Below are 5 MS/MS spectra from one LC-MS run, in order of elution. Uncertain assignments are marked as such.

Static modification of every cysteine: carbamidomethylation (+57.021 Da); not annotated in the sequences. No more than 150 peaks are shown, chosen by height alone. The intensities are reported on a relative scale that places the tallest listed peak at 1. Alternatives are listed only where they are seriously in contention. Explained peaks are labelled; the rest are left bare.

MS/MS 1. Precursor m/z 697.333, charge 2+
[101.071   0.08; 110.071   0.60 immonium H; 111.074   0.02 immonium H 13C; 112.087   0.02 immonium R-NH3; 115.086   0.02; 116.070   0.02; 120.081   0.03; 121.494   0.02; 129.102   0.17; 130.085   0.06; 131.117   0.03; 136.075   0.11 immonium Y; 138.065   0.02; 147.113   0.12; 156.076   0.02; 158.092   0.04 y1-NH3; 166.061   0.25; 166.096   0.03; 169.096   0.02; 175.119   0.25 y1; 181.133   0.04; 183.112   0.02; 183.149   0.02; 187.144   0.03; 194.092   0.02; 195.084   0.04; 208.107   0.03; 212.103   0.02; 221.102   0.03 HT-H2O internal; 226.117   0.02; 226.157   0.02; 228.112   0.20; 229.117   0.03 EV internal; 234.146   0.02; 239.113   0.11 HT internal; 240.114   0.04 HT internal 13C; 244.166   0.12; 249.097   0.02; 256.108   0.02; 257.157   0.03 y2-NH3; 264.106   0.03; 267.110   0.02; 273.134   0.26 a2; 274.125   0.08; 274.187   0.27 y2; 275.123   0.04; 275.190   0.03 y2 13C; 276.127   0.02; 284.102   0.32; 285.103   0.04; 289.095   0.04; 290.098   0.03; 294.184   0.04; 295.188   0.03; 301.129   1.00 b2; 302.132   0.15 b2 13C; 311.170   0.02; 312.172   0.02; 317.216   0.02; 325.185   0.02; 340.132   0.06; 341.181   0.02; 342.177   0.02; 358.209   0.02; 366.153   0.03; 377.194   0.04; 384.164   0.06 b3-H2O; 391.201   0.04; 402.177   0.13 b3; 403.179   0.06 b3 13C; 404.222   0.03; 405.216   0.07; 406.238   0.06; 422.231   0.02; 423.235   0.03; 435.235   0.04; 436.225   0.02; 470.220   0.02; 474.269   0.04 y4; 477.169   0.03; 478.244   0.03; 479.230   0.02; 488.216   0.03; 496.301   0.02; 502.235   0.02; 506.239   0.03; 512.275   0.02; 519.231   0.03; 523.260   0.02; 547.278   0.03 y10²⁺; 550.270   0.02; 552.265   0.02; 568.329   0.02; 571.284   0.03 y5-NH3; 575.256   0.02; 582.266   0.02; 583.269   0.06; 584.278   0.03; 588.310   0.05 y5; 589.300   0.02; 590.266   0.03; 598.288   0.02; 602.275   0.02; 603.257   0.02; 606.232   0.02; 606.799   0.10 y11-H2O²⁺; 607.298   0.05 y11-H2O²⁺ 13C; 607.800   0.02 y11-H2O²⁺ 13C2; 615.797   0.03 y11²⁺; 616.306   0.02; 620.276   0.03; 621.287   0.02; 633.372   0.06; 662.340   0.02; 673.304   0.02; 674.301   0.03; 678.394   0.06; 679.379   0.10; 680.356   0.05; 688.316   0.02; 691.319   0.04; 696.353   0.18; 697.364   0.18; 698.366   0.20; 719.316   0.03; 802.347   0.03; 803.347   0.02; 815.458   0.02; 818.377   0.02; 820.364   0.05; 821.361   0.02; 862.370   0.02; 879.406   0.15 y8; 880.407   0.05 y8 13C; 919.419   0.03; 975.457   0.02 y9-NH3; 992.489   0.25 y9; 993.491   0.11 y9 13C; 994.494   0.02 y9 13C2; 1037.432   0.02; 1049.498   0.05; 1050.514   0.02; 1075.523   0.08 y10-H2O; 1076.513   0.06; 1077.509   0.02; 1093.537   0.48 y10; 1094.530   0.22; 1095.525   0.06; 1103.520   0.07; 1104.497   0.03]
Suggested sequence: YHTIN[Ammonia-loss]GHNAEVR
Confidence in the match: 0.55
Lower-ranked matches: YHTINGHN[Ammonia-loss]AEVR 0.15

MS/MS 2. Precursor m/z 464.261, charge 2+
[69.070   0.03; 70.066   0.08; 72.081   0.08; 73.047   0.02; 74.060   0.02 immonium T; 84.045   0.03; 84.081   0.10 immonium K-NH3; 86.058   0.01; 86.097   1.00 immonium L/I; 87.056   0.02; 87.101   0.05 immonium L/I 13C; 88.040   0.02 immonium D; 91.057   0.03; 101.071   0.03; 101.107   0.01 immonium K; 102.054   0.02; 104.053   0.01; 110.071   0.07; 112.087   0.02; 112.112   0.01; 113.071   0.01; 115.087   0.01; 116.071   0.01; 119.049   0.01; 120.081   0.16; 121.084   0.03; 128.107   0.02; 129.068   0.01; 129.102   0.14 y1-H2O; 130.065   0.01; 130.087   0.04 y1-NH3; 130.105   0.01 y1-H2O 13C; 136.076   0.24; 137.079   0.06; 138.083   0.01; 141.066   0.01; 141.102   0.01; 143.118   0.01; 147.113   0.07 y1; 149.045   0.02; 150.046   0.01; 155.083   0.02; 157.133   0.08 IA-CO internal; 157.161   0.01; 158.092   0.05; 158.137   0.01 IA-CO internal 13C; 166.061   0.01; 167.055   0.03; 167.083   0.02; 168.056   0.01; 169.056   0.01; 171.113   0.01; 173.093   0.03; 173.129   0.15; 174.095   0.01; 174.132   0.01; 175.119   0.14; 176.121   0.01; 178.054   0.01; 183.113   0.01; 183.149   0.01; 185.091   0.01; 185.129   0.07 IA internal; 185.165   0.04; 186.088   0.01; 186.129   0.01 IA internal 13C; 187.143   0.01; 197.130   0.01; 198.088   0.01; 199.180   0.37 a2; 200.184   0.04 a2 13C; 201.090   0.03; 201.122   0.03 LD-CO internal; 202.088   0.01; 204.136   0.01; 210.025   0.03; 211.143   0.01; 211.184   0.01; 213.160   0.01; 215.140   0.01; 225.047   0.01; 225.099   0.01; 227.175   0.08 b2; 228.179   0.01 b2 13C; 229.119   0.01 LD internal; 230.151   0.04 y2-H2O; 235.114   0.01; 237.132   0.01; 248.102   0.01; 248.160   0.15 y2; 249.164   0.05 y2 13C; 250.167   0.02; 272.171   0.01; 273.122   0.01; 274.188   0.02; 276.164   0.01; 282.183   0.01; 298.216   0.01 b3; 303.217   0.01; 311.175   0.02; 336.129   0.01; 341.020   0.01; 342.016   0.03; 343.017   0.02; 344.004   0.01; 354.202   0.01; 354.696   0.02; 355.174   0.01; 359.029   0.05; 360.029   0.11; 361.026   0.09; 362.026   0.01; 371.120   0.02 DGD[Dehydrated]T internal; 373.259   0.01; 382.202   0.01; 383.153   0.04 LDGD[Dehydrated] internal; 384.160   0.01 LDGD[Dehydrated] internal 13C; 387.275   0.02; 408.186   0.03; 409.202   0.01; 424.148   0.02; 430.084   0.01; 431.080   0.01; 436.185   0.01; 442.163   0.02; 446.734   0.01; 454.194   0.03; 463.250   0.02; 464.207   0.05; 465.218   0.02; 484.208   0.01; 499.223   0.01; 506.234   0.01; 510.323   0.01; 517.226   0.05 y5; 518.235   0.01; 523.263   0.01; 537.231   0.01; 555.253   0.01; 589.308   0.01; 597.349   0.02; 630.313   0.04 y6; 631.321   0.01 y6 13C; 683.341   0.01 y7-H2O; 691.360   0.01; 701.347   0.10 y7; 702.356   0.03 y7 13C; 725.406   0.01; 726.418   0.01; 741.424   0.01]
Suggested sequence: IIALDGD[Dehydrated]TK
Confidence in the match: 0.45
Lower-ranked matches: IIALD[Dehydrated]GDTK 0.45
Source protein: Transketolase (Tkt, P40142)

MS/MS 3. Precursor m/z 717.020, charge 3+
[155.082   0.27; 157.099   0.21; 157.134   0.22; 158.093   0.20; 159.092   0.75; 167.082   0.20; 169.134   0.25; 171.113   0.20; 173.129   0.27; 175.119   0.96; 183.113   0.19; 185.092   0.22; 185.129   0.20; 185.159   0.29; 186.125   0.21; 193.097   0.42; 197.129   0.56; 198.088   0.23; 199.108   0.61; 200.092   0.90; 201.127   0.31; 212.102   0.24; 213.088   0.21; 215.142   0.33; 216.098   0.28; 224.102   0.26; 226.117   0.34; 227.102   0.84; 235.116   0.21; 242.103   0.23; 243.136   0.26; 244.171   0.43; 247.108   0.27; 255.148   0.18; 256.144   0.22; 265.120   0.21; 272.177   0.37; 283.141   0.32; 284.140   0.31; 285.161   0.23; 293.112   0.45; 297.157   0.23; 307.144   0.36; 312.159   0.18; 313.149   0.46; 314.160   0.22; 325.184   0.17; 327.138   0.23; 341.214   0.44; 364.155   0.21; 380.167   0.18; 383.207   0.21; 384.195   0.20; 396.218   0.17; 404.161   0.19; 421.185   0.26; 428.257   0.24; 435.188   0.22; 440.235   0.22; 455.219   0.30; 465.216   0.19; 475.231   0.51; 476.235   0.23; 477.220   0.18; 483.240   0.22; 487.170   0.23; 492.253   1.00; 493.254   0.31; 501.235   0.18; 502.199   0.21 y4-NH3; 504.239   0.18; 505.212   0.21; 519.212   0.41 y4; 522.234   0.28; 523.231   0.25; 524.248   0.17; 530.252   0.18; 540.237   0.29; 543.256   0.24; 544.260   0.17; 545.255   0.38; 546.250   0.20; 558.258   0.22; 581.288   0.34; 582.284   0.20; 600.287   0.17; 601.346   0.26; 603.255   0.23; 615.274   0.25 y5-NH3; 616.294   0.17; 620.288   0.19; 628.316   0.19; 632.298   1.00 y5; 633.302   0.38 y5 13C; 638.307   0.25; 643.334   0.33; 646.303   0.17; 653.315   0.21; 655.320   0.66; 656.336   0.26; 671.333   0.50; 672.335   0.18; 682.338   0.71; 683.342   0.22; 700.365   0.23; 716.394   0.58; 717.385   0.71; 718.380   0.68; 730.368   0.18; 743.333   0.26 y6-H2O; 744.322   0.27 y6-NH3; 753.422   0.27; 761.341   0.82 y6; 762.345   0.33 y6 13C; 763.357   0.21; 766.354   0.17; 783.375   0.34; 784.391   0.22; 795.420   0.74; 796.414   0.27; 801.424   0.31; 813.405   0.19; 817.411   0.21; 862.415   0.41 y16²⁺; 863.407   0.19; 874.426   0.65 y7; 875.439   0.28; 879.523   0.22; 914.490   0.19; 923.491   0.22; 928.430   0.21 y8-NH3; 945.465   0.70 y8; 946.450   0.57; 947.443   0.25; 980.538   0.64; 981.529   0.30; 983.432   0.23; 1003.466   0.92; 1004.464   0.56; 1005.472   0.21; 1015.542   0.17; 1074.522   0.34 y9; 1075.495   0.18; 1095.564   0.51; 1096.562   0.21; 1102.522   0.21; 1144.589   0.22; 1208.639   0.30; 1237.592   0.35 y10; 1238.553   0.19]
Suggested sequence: AAVPSGASTGIYEALELRDND
Confidence in the match: 0.90
Lower-ranked matches: nothing close
Explained intensity: 14%

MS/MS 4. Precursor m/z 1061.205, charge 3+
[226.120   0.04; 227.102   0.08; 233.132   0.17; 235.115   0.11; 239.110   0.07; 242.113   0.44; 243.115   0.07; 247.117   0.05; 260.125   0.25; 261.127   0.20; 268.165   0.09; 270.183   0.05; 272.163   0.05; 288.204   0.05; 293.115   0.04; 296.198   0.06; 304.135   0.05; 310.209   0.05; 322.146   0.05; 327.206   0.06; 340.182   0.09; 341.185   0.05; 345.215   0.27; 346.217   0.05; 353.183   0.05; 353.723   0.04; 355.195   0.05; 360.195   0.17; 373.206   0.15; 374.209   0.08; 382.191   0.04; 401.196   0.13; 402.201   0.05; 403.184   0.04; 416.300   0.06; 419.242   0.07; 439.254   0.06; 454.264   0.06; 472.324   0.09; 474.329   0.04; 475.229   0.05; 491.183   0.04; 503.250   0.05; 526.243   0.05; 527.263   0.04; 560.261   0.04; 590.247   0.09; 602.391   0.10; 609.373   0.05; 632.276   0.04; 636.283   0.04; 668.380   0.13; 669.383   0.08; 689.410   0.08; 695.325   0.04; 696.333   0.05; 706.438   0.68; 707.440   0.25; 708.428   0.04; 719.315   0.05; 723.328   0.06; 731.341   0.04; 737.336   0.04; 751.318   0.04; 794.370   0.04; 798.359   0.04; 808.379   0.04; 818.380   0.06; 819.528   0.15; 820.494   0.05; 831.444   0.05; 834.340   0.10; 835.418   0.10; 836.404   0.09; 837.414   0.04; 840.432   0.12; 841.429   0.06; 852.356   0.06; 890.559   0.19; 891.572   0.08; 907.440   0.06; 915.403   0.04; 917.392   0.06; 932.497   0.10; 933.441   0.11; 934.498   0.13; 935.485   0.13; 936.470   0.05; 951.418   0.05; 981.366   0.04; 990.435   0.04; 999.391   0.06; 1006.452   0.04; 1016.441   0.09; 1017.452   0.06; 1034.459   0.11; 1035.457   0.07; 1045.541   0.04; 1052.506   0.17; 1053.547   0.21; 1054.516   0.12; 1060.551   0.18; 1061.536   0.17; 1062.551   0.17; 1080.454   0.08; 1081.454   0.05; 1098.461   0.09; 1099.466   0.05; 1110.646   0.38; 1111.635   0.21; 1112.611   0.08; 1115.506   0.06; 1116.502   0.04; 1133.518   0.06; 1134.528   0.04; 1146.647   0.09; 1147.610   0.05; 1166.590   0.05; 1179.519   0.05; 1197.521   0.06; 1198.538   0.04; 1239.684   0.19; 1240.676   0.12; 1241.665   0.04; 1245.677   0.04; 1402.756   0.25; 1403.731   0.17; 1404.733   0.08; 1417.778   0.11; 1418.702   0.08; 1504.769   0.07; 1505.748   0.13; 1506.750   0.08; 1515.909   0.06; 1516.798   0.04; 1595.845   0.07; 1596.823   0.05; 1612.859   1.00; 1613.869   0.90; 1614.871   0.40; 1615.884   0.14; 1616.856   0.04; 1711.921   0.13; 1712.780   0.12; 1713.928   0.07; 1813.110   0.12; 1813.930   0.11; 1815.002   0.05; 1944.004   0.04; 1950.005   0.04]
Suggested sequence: unassigned

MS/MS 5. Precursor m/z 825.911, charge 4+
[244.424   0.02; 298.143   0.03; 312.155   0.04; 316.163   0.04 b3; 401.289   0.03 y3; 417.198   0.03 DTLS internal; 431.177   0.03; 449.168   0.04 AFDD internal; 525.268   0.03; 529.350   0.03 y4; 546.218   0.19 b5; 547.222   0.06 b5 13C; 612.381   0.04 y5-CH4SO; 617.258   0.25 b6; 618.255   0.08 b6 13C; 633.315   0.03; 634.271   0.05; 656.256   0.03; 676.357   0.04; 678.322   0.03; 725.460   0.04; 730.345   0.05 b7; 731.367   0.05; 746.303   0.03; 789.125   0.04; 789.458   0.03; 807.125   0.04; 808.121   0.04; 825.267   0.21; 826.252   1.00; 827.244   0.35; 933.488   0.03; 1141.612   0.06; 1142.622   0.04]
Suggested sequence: [Delta:H(2)C(2)]-AAFDDAIAELDTLSEESYKDSTLIM[Oxidation]QLLR
Confidence in the match: 0.40
Lower-ranked matches: nothing close

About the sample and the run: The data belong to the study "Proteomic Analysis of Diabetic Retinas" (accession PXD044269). Taxon: Mus musculus. For digestion, trypsin was used. Instrument: LTQ Orbitrap Velos (fragmentation by HCD).